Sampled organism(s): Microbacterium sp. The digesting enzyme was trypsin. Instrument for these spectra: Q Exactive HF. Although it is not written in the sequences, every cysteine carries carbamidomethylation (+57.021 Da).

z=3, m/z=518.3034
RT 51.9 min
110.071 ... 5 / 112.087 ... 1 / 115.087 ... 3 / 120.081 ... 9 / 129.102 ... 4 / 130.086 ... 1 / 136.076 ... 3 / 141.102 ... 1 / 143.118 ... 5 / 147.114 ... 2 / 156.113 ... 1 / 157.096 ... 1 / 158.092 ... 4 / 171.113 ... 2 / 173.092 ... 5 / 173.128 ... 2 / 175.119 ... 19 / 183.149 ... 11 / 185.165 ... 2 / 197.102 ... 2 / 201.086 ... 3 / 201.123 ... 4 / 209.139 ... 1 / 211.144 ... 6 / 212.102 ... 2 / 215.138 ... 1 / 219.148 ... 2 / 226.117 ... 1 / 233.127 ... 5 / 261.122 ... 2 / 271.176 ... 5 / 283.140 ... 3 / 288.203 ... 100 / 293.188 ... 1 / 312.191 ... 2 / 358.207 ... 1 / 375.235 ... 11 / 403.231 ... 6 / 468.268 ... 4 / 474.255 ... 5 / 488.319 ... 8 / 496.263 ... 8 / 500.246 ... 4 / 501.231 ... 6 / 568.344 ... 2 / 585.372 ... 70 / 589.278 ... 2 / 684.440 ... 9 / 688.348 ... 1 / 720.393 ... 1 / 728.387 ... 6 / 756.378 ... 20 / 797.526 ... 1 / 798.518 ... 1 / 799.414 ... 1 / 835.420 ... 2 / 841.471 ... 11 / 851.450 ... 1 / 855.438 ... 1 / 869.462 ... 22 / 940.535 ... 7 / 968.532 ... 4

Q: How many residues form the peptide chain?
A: Residue count: 14.

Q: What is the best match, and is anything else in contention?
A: GRPNAPYLVPITVR
Est. probability: 85%
Close rivals: GRPNAPYLVPLTVR (prob. 10%)
These differ only by I and L, which have the same mass.

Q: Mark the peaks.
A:
imm. R-NH3 112.09
imm. Y 136.08
y1-NH3+ 158.09
int. TV-CO 173.13
y1+ 175.12
int. PI-CO 183.15
b2-NH3+ 197.10
int. TV 201.12
int. PI 211.14
int. PN 212.10
int. IT 215.14
int. PY-CO 233.13
int. PY 261.12
int. PNA 283.14
y5++ 293.19
int. PIT 312.19
y3-NH3+ 358.21
y3+ 375.24
a5+ 468.27
y4+ 488.32
b5+ 496.26
y5-NH3+ 568.34
y5+ 585.37
y6+ 684.44
a7+ 728.39
b7+ 756.38
y7+ 797.53
a8+ 841.47
b8-H2O+ 851.45
b8+ 869.46
a9+ 940.54
b9+ 968.53

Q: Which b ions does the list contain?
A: b5, b7, b8 and b9.

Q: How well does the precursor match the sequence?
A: The error is -0.1 ppm relative to the theoretical m/z of 518.3035.

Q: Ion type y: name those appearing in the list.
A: y1, y3, y4, y5, y6 and y7.

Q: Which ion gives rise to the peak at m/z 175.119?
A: The ion at m/z 175.119 is y1+, corresponding to the last residue (R), charge 1+.